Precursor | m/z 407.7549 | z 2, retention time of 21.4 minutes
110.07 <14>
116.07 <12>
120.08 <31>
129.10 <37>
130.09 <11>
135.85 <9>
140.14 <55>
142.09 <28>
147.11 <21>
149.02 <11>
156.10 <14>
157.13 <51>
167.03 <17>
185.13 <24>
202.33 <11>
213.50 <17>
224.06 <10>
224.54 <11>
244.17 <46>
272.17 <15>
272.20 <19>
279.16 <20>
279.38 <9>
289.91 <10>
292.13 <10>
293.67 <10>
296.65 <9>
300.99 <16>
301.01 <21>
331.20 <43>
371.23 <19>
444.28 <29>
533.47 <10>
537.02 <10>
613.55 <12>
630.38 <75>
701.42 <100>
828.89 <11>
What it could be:
1. LAK(cm)ISPK [0.75]
Labelled peaks:
* 147.11 = y1 +K
* 244.17 = y2 +P
* 331.20 = y3 +S
* 444.28 = y4 +I
* 630.38 = y5 +K(cm)
* 701.42 = y6 +A
* 185.13 = b2 +LA
* 371.23 = b3 +K(cm)
* 129.10 = y1-18
* 130.09 = y1-17
* 157.13 = a2

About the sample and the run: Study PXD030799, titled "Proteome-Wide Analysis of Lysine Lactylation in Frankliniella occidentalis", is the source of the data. The biological source of the sample is Frankliniella sp. BIOUG14947-G11. Recorded for this sample: material: whole insect; extract: anti-lactyllysine immunoaffinity enrichment. Enzyme used for proteolysis: trypsin. Spectra were recorded on Q Exactive HF using HCD fragmentation.